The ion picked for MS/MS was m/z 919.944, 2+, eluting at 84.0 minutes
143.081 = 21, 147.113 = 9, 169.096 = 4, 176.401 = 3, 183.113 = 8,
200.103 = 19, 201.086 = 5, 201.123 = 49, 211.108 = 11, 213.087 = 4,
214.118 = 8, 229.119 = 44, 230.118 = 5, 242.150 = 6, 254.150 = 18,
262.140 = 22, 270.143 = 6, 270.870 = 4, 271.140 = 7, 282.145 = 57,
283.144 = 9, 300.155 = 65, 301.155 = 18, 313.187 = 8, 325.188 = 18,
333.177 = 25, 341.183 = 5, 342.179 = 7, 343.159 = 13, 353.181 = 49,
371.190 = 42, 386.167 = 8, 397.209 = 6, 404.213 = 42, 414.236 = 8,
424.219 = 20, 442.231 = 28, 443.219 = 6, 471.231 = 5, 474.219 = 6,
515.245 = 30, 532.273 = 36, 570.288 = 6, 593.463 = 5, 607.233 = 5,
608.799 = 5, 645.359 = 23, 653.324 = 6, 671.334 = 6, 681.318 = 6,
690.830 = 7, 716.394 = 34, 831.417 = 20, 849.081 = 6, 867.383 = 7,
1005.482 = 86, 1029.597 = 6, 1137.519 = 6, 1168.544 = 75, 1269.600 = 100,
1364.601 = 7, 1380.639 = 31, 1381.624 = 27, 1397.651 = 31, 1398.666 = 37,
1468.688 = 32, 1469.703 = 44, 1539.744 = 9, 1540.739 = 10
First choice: EVAAAQTYSSDALQAADK
Confidence in the match: 0.99
Molecular formula: C77H123N21O31; Calculated mass: 1837.8694 Da; Share of listed intensity explained: 79%; Cleavages seen: 15 of 17; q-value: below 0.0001; From protein: Uncharacterized protein (B9G79_11670, A0A1Z3N9Q2); Species: Bdellovibrio bacteriovorus; Order not fixed by the main ion series: E1-V2
Fragment ions: 143.08 [AA internal], 147.11 [y1], 200.10 [AQ internal], 201.12 [a2], 211.11 [b2-H2O], 214.12 [AAA internal], 229.12 [b2], 242.15 [LQ internal], 262.14 [y2], 271.14 [AAQ internal], 282.15 [b3-H2O], 300.16 [b3], 313.19 [ALQ internal], 333.18 [y3], 342.18 [AAAQ internal], 353.18 [b4-H2O], 371.19 [b4], 386.17 [QAAD internal], 404.21 [y4], 414.24 [a5], 424.22 [b5-H2O], 442.23 [b5], 515.25 [y5-NH3], 532.27 [y5], 570.29 [b6], 645.36 [y6], 653.32 [b7-H2O], 671.33 [b7], 716.39 [y7], 831.42 [y8], 1005.48 [y10], 1168.54 [y11], 1269.60 [y12], 1380.64 [y13-NH3], 1397.65 [y13], 1468.69 [y14], 1469.70 [y14 isotope]

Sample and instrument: Sample conditions: organism: Bdellovibrio bacteriovorus; material: cells; extract: whole cell extract; method: Q Exactive, HCD, 120 min gradient. The peptides come from proteins digested with trypsin. The fragments were produced by HCD.